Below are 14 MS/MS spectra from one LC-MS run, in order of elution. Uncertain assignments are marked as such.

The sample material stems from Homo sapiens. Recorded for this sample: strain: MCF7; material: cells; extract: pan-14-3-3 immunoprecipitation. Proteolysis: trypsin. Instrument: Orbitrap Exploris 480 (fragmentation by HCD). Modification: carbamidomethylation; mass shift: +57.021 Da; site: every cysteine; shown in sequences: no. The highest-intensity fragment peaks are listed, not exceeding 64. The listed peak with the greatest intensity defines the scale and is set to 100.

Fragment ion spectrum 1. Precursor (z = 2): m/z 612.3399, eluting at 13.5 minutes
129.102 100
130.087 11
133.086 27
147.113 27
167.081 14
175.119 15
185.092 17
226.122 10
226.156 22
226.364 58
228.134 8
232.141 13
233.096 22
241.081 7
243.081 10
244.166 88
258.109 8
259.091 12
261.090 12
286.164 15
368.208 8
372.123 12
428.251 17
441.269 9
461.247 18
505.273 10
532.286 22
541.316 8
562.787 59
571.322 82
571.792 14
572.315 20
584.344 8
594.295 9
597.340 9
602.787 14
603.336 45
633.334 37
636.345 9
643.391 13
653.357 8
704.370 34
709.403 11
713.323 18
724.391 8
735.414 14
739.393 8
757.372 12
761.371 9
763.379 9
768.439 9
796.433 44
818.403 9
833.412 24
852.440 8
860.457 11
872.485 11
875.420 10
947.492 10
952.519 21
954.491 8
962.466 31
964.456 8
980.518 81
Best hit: RLPSSPASPSPK (near certain, 99%)
Calculated monoisotopic mass: 1222.6670 Da
Source protein: Band 4.1-like protein 1 (EPB41L1, Q9H4G0)
Observed mass: 1222.665 Da
Residues the ladder does not order: R1-L2, P3-S5, P6-A7, P9-S10
Identified fragments: 147.113 y1 +K, 244.166 y2 +P, 428.251 y4 +PS, 954.491 y10, 541.316 b5, 709.403 b7 +PA, 796.433 b8 +S, 980.518 b10 +PS, 129.102 y1-H2O, 130.087 y1-NH3, 226.156 y2-H2O, 768.439 a8, 952.519 a10, 603.336 p-H2O^2+

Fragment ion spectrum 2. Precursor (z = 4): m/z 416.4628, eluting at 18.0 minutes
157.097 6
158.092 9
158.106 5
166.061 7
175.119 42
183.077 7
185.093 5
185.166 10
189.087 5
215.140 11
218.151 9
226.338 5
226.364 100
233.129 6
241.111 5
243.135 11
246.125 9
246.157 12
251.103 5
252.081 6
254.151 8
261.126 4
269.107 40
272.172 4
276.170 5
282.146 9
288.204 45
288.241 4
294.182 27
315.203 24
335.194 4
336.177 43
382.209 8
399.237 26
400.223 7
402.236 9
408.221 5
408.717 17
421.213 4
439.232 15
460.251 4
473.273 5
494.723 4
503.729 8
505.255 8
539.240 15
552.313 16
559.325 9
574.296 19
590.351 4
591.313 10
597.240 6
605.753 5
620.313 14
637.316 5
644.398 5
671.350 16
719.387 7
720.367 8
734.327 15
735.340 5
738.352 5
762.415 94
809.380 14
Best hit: MHPSLSHSEALASPAK (very likely, 90%)
Calculated monoisotopic mass: 1661.8195 Da
Source protein: Rapamycin-insensitive companion of mTOR (RICTOR, Q6R327)
Observed mass: 1661.822 Da
Residues the ladder does not order: M1-H2, P3-E9, A15-K16
Identified fragments: 218.151 y2 +AK, 315.203 y3 +P, 158.106 y3^2+, 402.236 y4 +S, 473.273 y5 +A, 269.107 b2 +MH, 503.729 b9^2+, 539.240 b10^2+ +A, 494.723 b9-H2O^2+, 241.111 a2

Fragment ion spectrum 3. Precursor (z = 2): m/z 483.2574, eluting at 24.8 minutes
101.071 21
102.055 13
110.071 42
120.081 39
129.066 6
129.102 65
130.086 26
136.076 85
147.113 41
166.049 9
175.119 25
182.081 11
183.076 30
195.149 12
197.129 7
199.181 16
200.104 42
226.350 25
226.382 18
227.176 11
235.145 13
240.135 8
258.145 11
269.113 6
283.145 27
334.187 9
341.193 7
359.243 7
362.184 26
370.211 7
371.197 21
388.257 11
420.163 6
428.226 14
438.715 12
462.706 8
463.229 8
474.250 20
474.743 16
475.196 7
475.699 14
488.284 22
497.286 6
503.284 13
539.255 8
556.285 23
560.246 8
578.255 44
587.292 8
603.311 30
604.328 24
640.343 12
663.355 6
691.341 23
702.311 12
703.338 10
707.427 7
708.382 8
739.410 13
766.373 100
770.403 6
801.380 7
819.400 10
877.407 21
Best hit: (pyro)-QLHTDLQK (near certain, 99%)
Calculated monoisotopic mass: 964.4978 Da
Source protein: Signal-induced proliferation-associated 1-like protein 3 (SIPA1L3, O60292)
Observed mass: 964.500 Da
Residues the ladder does not order: Q1-L2
Identified fragments: 147.113 y1 +K, 388.257 y3 +LQ, 503.284 y4 +D, 604.328 y5 +T, 371.197 y6^2+ +H, 362.184 b3 +(pyro)-QLH, 463.229 b4 +T, 578.255 b5 +D, 691.341 b6 +L, 819.400 b7 +Q, 129.102 y1-H2O, 130.086 y1-NH3, 258.145 y2-NH3, 560.246 b5-H2O, 801.380 b7-H2O, 197.129 a2, 334.187 a3, 474.250 p-H2O^2+, 474.743 p-NH3^2+, 101.071 immonium Q, 110.071 immonium H

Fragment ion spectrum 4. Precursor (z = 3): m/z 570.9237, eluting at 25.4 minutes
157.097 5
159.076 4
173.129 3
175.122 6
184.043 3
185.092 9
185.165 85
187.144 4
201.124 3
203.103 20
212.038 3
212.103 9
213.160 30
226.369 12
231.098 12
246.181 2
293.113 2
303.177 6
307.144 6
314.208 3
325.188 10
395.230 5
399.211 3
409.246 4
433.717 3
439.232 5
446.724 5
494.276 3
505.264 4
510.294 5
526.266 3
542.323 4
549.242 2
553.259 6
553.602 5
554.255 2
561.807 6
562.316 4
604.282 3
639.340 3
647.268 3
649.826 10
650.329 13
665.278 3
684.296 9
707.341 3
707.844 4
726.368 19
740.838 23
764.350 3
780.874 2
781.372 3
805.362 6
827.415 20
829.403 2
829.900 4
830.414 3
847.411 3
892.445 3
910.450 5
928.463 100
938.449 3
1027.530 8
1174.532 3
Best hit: TELCRPFEENGACK (very likely, 90%)
Calculated monoisotopic mass: 1709.7501 Da
Source protein: mRNA decay activator protein ZFP36L1 (ZFP36L1, Q07352)
Observed mass: 1709.749 Da
Residues the ladder does not order: R5-E9, N10-A12, C13-K14
Identified fragments: 307.144 y2 +CK, 549.242 y5 +NGA, 604.282 y10^2+, 684.296 y11^2+ +C, 740.838 y12^2+ +L, 805.362 y13^2+ +E, 231.098 b2 +TE, 203.103 a2
Likely co-fragmented peptide: LVTTSETYVK/2 at m/z 570.81, with 213.160 b2, 246.181 y2, 314.208 b3, 409.246 y3, 510.294 y4, 639.340 y5, 726.368 y6, 827.415 y7, 928.463 y8, 1027.530 y9

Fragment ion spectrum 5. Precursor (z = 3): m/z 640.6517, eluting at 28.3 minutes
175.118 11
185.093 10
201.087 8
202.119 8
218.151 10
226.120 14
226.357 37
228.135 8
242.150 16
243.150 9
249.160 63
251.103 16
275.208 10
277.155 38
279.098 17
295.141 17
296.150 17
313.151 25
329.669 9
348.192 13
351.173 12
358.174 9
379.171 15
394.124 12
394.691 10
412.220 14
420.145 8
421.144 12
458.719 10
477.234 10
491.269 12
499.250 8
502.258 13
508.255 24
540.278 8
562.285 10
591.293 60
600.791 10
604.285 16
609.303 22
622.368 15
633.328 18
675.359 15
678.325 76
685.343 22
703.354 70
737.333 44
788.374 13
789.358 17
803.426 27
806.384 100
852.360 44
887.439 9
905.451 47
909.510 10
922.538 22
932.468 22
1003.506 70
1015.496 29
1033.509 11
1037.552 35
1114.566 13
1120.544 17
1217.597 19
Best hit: GPHSPQVPSQVQSPMTSR (near certain, 99%)
Calculated monoisotopic mass: 1918.9319 Da
Source protein: Signal-induced proliferation-associated 1-like protein 1 (SIPA1L1, O43166)
Observed mass: 1918.933 Da
Residues the ladder does not order: G1-S4, P5-Q6, P14-S17
Identified fragments: 175.118 y1 +R, 591.293 y5, 296.150 y5^2+, 678.325 y6 +S, 806.384 y7 +Q, 905.451 y8 +V, 1033.509 y9 +Q, 1120.544 y10 +S, 1217.597 y11 +P, 609.303 y11^2+, 379.171 b4, 604.285 b6 +PQ, 703.354 b7 +V, 887.439 b9 +PS, 1015.496 b10 +Q, 508.255 b10^2+, 1114.566 b11 +V, 788.374 y7-H2O, 789.358 y7-NH3, 394.691 y7-H2O^2+, 600.791 y11-NH3^2+, 685.343 b7-H2O, 499.250 b10-H2O^2+, 675.359 a7, 185.093 SP internal, 226.120 PQ internal, 228.135 QV internal, 295.141 SPQ-H2O internal, 313.151 SPQ internal, 412.220 SPQV internal, 540.278 PSQVQ internal
Likely co-fragmented peptide: YLAEVAAGDDKK/2 at m/z 640.33, with 275.208 y2, 277.155 b2, 348.192 b3, 477.234 b4, 562.285 y5, 803.426 y8, 932.468 y9, 1003.506 y10

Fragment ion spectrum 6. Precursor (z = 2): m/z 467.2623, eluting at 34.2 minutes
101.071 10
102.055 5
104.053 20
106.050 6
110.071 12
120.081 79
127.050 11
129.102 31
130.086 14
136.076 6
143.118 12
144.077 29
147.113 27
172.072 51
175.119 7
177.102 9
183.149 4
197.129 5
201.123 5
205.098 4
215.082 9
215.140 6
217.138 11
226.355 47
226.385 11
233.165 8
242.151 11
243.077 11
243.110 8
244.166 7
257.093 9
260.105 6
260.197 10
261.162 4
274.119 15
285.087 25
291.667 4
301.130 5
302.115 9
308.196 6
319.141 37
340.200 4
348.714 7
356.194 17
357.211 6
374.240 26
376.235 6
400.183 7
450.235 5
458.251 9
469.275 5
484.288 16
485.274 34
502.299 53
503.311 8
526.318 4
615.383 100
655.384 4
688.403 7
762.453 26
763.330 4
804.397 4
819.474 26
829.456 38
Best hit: NGITPYLR (toss-up, 60%)
Observed mass: 932.510 Da
Identified fragments: 175.119 y1 +R, 762.453 y6, 819.474 y7 +G, 172.072 b2 +NG, 144.077 a2, 458.251 p-H2O^2+, 136.076 immonium Y

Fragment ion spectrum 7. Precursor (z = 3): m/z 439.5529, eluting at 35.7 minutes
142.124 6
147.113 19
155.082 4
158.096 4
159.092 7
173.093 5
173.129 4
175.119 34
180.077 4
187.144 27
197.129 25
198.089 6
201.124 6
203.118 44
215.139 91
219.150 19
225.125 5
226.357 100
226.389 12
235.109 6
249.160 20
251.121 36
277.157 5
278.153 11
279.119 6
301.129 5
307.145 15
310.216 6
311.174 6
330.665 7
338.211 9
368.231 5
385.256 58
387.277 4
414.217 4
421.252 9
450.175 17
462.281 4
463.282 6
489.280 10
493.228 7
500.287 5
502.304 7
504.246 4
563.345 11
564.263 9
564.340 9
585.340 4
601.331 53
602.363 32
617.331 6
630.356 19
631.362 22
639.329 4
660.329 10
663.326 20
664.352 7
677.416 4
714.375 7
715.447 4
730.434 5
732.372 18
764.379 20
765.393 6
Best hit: YHLGVSPLCDR (very likely, 90%)
Calculated monoisotopic mass: 1315.6343 Da
Source protein: High affinity 3',5'-cyclic-AMP phosphodiesterase 7A (PDE7A, Q13946)
Observed mass: 1315.637 Da
Residues the ladder does not order: Y1-H2, G4-S6, P7-L8, C9-D10
Identified fragments: 175.119 y1 +R, 450.175 y3 +CD, 330.665 y5^2+ +PL, 301.129 b2 +YH, 414.217 b3 +L, 639.329 b6-H2O

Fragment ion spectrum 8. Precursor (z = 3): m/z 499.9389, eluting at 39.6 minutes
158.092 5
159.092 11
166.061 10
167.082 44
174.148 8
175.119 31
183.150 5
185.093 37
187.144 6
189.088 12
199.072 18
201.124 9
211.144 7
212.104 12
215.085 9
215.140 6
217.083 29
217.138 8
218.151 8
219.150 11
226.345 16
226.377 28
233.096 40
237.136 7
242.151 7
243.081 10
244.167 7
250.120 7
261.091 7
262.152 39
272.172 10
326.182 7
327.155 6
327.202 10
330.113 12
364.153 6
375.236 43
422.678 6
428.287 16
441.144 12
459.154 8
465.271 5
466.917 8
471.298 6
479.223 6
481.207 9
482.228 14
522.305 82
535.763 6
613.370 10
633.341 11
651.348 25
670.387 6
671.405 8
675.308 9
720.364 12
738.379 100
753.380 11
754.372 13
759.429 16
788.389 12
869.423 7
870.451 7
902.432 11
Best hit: VHCFHYLIPLAK (very likely, 90%)
Calculated monoisotopic mass: 1496.7962 Da
Source protein: Exocyst complex component 4 (EXOC4, Q96A65)
Observed mass: 1496.795 Da
Residues the ladder does not order: C3-Y6, P9-L10, A11-K12
Identified fragments: 218.151 y2 +AK, 428.287 y4 +PL, 466.917 y11^3+, 237.136 b2 +VH, 422.678 b6^2+, 479.223 b7^2+ +L, 535.763 b8^2+ +I, 201.124 y2-NH3
Likely co-fragmented peptide: EMSEFLSR/2 at m/z 499.73, with 175.119 y1, 261.091 b2, 262.152 y2, 375.236 y3, 522.305 y4, 651.348 y5, 738.379 y6, 869.423 y7

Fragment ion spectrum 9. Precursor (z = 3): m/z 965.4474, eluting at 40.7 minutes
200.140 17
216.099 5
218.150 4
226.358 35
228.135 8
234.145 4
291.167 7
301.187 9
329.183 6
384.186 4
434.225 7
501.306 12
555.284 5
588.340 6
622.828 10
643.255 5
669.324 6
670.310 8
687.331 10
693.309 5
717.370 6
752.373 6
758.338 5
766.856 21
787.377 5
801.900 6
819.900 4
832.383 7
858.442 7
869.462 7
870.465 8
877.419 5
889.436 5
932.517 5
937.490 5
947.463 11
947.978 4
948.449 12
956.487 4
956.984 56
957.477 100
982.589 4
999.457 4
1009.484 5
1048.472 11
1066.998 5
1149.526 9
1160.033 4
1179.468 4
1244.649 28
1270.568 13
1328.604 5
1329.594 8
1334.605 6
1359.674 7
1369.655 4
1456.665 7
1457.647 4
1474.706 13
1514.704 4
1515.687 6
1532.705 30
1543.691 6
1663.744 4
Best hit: NITTGASAASQTQMPTGQTGNCESPLGSK (very likely, 90%)
Calculated monoisotopic mass: 2893.3182 Da
Source protein: Signal-induced proliferation-associated 1-like protein 2 (SIPA1L2, Q9P2F8)
Observed mass: 2893.320 Da
Residues the ladder does not order: N1-I2, T4-Q13, P15-T16, G17-Q18, G20-N21, P25-L26, S28-K29
Identified fragments: 234.145 y2 +SK, 291.167 y3 +G, 501.306 y5 +PL, 588.340 y6 +S, 717.370 y7 +E, 877.419 y8 +C, 1048.472 y10 +GN, 1149.526 y11 +T, 1334.605 y13 +GQ, 1532.705 y15 +PT, 766.856 y15^2+, 1663.744 y16 +M, 832.383 y16^2+, 228.135 b2 +NI, 329.183 b3 +T, 1514.704 y15-H2O, 1515.687 y15-NH3, 758.338 y15-NH3^2+, 1160.033 y23-H2O^2+, 200.140 a2, 301.187 a3, 216.099 GAS internal, 384.186 PTGQ internal

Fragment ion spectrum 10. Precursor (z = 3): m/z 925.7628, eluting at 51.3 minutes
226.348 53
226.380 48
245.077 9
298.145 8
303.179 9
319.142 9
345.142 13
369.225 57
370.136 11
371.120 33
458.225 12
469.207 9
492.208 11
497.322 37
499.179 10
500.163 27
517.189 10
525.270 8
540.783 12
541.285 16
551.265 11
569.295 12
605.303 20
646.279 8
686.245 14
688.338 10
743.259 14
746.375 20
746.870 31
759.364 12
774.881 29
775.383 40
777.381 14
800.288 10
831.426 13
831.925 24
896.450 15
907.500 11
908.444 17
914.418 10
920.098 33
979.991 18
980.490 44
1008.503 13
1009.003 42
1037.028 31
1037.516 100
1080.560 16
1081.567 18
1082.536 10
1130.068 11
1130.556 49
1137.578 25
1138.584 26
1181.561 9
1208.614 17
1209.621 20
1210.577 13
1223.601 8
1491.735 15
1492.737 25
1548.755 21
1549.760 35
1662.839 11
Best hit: QGSDEWGGPAELGPGEAGPGWQDKPPR (very likely, 90%)
Calculated monoisotopic mass: 2774.2685 Da
Source protein: Protein Smaug homolog 2 (SAMD4B, Q5PRF9)
Observed mass: 2774.267 Da
Residues the ladder does not order: Q1-E5, W6-G7, P9-E11, P14-E16, P19-D23, P25-R27
Identified fragments: 369.225 y3 +PPR, 497.322 y4 +K, 1080.560 y9, 540.783 y9^2+, 1137.578 y10 +G, 569.295 y10^2+, 1208.614 y11 +A, 1491.735 y14 +PGE, 746.375 y14^2+, 1548.755 y15 +G, 774.881 y15^2+, 831.426 y16^2+ +L, 979.991 y19^2+ +PAE, 1008.503 y20^2+ +G, 517.189 b5, 370.136 b4-H2O, 371.120 b4-NH3, 499.179 b5-H2O, 500.163 b5-NH3, 686.245 b6-NH3, 743.259 b7-NH3, 800.288 b8-NH3, 920.098 p-NH3^3+, 541.285 y9^2+ iso1, 746.870 y14^2+ iso1, 775.383 y15^2+ iso1, 831.925 y16^2+ iso1, 1081.567 y9 iso1, 1138.584 y10 iso1, 1209.621 y11 iso1, 1492.737 y14 iso1, 1549.760 y15 iso1

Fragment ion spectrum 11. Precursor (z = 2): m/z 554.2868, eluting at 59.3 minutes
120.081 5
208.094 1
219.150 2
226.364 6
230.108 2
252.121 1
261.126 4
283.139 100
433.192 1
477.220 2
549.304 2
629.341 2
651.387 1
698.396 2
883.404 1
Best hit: FSIMPAWQK (toss-up, 60%)
Observed mass: 1106.559 Da
Identified fragments: 629.341 y5, 120.081 immonium F

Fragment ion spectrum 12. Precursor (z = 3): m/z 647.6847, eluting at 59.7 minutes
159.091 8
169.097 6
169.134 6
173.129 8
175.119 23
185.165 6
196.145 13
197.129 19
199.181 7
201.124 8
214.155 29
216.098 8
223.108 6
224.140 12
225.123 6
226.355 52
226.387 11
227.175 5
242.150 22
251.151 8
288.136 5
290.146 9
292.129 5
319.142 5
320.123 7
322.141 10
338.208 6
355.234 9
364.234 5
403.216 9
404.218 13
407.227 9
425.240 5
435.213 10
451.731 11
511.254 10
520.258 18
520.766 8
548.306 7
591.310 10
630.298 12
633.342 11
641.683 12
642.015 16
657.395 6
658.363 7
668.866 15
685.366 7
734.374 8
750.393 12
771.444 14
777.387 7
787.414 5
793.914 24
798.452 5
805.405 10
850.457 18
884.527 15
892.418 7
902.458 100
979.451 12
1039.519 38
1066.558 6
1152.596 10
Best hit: QLLSYALIHPATTLEDR (near certain, 99%)
Calculated monoisotopic mass: 1940.0367 Da
Source protein: Protein Smaug homolog 2 (SAMD4B, Q5PRF9)
Observed mass: 1940.032 Da
Residues the ladder does not order: Q1-L2, T12-E15
Identified fragments: 175.119 y1 +R, 290.146 y2 +D, 734.374 y6, 805.405 y7 +A, 902.458 y8 +P, 451.731 y8^2+, 1039.519 y9 +H, 520.258 y9^2+, 1152.596 y10 +I, 633.342 y11^2+ +L, 668.866 y12^2+ +A, 750.393 y13^2+ +Y, 793.914 y14^2+ +S, 850.457 y15^2+ +L, 242.150 b2 +QL, 355.234 b3 +L, 511.254 y9-H2O^2+, 224.140 b2-H2O, 225.123 b2-NH3, 338.208 b3-NH3, 425.240 b4-NH3, 658.363 b6-H2O, 771.444 b7-H2O, 884.527 b8-H2O, 214.155 a2, 641.683 p-H2O^3+, 642.015 p-NH3^3+, 169.097 PA internal, 173.129 LS-CO internal, 199.181 LL-CO internal, 201.124 LS internal, 227.175 LL internal, 251.151 IH internal, 322.141 SYA internal, 364.234 LIH internal

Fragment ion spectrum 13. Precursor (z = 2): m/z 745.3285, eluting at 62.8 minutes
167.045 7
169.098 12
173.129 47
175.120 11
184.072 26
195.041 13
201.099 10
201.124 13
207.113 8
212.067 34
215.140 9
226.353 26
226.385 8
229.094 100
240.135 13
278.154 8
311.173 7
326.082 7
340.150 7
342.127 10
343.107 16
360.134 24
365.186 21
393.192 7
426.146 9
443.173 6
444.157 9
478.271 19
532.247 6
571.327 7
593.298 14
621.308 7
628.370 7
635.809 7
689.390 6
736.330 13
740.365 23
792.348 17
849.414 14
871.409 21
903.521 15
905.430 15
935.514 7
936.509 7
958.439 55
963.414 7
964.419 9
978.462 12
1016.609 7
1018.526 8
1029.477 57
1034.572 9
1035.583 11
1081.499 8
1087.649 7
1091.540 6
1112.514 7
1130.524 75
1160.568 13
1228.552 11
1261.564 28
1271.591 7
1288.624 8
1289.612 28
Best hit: NNMTASMFDLSMK (near certain, 99%)
Calculated monoisotopic mass: 1488.6411 Da
Observed mass: 1488.642 Da
Residues the ladder does not order: M12-K13
Identified fragments: 278.154 y2 +MK, 365.186 y3 +S, 478.271 y4 +L, 593.298 y5 +D, 740.365 y6 +F, 871.409 y7 +M, 958.439 y8 +S, 1029.477 y9 +A, 1130.524 y10 +T, 1261.564 y11 +M, 229.094 b2 +NN, 360.134 b3 +M, 1112.514 y10-H2O, 212.067 b2-NH3, 342.127 b3-H2O, 343.107 b3-NH3, 443.173 b4-H2O, 444.157 b4-NH3, 201.099 a2, 736.330 p-H2O^2+, 173.129 LS-CO internal, 201.124 LS internal

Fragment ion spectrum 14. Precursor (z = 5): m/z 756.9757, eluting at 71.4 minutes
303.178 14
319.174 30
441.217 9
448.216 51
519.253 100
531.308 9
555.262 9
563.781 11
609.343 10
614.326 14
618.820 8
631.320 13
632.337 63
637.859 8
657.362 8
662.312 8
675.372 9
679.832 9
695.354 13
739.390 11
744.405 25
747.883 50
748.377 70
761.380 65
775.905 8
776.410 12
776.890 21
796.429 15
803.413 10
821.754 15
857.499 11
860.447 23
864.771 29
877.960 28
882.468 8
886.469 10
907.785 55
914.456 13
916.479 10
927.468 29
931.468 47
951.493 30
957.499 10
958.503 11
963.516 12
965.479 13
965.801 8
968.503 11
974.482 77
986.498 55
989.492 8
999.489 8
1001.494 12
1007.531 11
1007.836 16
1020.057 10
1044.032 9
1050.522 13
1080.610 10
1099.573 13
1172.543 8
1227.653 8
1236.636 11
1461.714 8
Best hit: RLVWVPSELHGFEAAALRDEGEEEAEVELAESGR (very likely, 90%)
Calculated monoisotopic mass: 3779.8391 Da
Source protein: Myosin-14 (MYH14, Q7Z406)
Observed mass: 3779.842 Da
Residues the ladder does not order: R1-L9, F12-E13, L17-E22, S32-R34
Identified fragments: 319.174 y3 +SGR, 448.216 y4 +E, 519.253 y5 +A, 632.337 y6 +L, 761.380 y7 +E, 860.447 y8 +V, 989.492 y9 +E, 1080.610 b9, 609.343 b10^2+ +H, 637.859 b11^2+ +G, 775.905 b13^2+ +FE, 882.468 b16^2+ +AAA, 821.754 b22^3+, 864.771 b23^3+ +E, 907.785 b24^3+ +E, 931.468 b25^3+ +A, 974.482 b26^3+ +E, 1050.522 b28^3+ +VE, 614.326 y6-H2O, 1172.543 y11-NH3, 776.410 b13^2+ iso1